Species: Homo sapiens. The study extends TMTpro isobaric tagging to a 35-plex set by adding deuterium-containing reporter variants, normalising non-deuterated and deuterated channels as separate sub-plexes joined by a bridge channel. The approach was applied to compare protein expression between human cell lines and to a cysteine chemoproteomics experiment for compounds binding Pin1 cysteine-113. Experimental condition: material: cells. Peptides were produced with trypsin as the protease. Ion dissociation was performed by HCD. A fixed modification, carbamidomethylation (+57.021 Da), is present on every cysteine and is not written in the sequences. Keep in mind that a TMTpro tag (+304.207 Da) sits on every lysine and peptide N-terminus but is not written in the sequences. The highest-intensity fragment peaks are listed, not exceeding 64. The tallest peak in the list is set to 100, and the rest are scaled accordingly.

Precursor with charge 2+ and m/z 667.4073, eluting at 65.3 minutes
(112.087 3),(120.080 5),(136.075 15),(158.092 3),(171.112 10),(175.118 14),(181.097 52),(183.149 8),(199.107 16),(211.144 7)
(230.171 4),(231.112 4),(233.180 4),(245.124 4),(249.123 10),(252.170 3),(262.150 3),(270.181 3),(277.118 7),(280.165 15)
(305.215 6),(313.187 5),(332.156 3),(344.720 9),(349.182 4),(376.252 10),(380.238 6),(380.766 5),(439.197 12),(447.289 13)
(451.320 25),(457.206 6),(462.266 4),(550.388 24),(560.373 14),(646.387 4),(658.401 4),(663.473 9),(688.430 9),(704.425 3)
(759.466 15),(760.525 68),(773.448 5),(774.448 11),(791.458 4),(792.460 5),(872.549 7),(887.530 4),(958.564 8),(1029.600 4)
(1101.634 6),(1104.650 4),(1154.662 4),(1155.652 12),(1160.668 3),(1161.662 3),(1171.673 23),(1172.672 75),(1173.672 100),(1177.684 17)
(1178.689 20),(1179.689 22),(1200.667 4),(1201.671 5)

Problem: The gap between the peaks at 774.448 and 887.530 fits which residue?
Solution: The difference is 113.082, which corresponds to leucine or isoleucine (L/I), residue mass 113.084.

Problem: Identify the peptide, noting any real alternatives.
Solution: AAIQALLSSR (99%)

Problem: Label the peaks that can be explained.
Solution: 112.087 imm R-NH3; 158.092 y1-NH3; 175.118 y1; 245.124 y2-NH3; 262.150 y2; 305.215 whole tag; 332.156 y3-NH3; 349.182 y3; 376.252 b1; 447.289 b2; 462.266 y4; 560.373 b3; 646.387 y6; 658.401 precursor-H2O^2; 688.430 b4; 759.466 b5; 774.448 y7; 872.549 b6; 887.530 y8; 958.564 y9

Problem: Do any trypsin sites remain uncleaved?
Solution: No site was missed.

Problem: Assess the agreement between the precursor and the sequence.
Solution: Since the calculated m/z is 667.4098, the error works out to -3.7 ppm.

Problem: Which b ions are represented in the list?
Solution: b1, b2, b3, b4, b5 and b6.

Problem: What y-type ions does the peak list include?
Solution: y1, y2, y3, y4, y6, y7, y8 and y9.